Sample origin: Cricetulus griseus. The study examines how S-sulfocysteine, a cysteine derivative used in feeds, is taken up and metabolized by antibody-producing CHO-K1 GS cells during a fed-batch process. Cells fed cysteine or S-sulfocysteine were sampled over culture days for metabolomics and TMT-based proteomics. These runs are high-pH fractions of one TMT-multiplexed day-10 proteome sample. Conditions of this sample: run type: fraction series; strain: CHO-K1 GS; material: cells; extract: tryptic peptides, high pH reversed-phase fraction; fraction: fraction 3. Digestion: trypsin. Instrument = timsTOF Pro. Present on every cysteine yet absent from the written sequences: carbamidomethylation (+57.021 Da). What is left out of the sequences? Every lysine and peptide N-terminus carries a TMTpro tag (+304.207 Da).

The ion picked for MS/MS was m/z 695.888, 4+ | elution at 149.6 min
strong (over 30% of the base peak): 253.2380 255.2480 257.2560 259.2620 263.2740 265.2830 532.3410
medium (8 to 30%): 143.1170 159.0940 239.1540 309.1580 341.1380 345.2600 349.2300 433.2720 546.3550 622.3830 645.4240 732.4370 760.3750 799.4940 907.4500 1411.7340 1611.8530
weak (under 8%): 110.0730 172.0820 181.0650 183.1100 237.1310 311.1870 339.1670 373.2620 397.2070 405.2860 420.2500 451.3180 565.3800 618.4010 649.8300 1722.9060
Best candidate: QVIPGLEQSLLDMCVGEKR
Est. probability: 0.90
Mods: only the fixed ones
Formula: C108[13C]14H208N28[15N]4O36S2
Calculated mass: 2779.5222 Da
Backbone bonds with an ion: 7 of 18
Protein: peptidylprolyl isomerase (Fkbp11, A0A9J7FAH4)
Location: 91-109
Organism: Cricetulus griseus
Neutral mass: 2779.523 Da
Order not fixed by the main ion series: P4-G5, L6-Q8, S9-L10, D12-R19
Interpreted peaks:
b(1) 433.2720
b(2) 532.3410
b(3) 645.4240
y(8) 2+ 649.8300
b(5) 799.4940
y(9) 1411.7340
y(11) 1611.8530